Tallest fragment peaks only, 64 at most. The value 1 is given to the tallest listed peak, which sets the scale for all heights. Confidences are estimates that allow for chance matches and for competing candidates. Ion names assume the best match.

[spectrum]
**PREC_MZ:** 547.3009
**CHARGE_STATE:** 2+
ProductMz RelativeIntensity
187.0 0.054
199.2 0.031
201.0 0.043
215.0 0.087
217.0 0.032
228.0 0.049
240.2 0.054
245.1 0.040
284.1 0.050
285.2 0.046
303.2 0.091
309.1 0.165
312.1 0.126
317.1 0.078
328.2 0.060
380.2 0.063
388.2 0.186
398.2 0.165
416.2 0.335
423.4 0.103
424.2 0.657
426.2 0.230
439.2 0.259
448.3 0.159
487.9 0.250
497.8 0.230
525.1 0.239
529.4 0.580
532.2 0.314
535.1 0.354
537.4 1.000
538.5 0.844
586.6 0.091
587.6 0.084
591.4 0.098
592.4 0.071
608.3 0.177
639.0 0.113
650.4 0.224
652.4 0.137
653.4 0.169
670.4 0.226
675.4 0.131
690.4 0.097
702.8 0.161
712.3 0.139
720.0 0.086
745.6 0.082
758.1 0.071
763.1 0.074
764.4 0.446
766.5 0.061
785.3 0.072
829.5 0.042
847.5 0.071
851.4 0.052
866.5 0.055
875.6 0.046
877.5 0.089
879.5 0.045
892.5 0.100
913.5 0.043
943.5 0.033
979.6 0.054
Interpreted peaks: y2 309.1, y3 424.2, y4 537.4, y5 650.4, y6 764.4, y7 877.5, y7^2 439.2, b2 217.0, b6 670.4, b7 785.3, b8 913.5, b2-H2O 199.2, b3-H2O 312.1, b4-H2O 426.2, b6-H2O 652.4, b6-NH3 653.4
Rank 1: DTINLLDQR[Label:13C(6)] (firm, 99%)
Modified residues: a heavy SILAC label on R9; Elemental formula: C39[13C]6H78N14O17; Monoisotopic mass: 1092.5871 Da; Error: +0.2 ppm; Explained intensity: 37%; Bond coverage: 7 of 8; Source protein: Golgi membrane protein 1 (GOLM1, Q8NBJ4); Position in protein: 386-394; Precursor neutral mass: 1092.587 Da; Residues the ladder does not order: D1-T2

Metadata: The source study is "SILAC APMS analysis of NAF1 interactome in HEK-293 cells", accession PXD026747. Species of origin: Homo sapiens. Digestion protease: trypsin. Measurements were performed with LTQ Orbitrap Elite as the instrument. Fragment masses are of low resolution, good to about 0.5 m/z.